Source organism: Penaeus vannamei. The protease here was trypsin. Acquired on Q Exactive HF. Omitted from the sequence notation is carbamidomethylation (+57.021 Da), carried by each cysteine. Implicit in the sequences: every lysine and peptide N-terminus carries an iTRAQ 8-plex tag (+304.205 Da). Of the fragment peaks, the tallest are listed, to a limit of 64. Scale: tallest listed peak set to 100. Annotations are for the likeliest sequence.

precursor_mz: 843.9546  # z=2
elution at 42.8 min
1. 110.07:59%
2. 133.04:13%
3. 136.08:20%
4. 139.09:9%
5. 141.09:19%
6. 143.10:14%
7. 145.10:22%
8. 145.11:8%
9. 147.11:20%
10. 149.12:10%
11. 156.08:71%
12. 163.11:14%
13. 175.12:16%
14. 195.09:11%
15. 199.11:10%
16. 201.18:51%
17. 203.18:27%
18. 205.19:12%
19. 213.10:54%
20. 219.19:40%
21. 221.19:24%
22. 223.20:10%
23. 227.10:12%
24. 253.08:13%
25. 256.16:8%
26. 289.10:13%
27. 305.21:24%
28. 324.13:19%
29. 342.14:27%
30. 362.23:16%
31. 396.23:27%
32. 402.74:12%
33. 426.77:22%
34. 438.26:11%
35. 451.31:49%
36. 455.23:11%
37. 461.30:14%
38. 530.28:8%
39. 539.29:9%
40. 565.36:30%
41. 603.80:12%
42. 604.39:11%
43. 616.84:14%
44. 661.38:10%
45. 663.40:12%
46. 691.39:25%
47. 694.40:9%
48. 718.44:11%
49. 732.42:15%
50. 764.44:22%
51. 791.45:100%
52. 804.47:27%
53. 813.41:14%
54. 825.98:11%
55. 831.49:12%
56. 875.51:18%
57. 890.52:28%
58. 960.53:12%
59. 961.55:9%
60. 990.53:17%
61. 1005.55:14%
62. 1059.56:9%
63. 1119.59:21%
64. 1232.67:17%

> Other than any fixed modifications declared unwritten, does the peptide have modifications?
The answer is no.

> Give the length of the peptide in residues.
13 residues in total.

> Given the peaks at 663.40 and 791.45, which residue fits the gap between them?
A gap of 128.05 fits glutamine (Q), residue mass 128.06.

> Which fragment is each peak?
{"y1 +H": 156.08, "y2 +G": 213.10, "y3 +E": 342.14, "y4 +I": 455.23, "b1 +G": 362.23, "b4 +TSL": 663.40, "b5 +Q": 791.45, "b6 +V": 890.52, "b7 +D": 1005.55, "b8 +N": 1119.59, "b9 +L": 1232.67, "y2-H2O": 195.09, "y3-H2O": 324.13, "imm H": 110.07}

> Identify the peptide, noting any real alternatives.
1. GTSLQVDNLIEGH 99%

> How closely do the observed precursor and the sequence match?
By calculation the m/z is 843.9518, which means an error of +3.3 ppm.

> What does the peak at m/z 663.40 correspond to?
m/z 663.40 corresponds to b4, i.e. the first 4 residues (GTSL), charge 1+.